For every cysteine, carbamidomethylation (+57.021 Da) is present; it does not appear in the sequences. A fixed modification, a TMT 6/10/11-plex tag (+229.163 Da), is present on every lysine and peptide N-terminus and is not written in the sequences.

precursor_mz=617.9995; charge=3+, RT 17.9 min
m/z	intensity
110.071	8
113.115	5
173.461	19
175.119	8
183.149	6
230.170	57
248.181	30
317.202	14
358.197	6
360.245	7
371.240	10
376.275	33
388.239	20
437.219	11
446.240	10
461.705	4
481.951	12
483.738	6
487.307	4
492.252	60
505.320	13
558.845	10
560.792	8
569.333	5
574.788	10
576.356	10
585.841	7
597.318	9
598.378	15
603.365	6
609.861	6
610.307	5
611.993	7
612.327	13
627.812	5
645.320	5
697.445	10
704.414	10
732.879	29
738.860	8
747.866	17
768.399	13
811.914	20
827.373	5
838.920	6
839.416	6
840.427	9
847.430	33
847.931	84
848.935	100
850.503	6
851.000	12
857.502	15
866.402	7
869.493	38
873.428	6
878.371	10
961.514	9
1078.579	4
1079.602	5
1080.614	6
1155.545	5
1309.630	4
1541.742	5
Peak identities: 230.170 -> cleaved tag, 317.202 -> b1, 360.245 -> a2, 376.275 -> y1, 388.239 -> b2, 487.307 -> y2-H2O, 505.320 -> y2, 576.356 -> y3, 598.378 -> b4, 611.993 -> prec-H2O 3+, 612.327 -> prec-NH3 3+, 627.812 -> y9 2+, 697.445 -> b5, 704.414 -> y4, 732.879 -> y11 2+, 768.399 -> y12 2+, 961.514 -> y6, 1155.545 -> y8
Proposed peptide: SAPIVGDQEQAEK plus a sodium ion in place of a proton (+21.982 Da), site not determined [highly likely]
From protein: A-kinase anchor protein 3 (AKAP3, O75969); Protein positions: 575-587; Taxon: Homo sapiens; Precursor neutral mass: 1850.977 Da

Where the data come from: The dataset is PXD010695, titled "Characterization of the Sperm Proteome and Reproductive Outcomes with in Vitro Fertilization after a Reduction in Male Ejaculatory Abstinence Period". Origin (species): Homo sapiens. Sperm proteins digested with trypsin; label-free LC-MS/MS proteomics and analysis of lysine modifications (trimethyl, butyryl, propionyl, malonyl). The sample: material: sperm from semen; clinical group: normal. Peptides were generated by digestion with trypsin. The mass spectrometer used was Orbitrap Fusion, with HCD as the fragmentation method.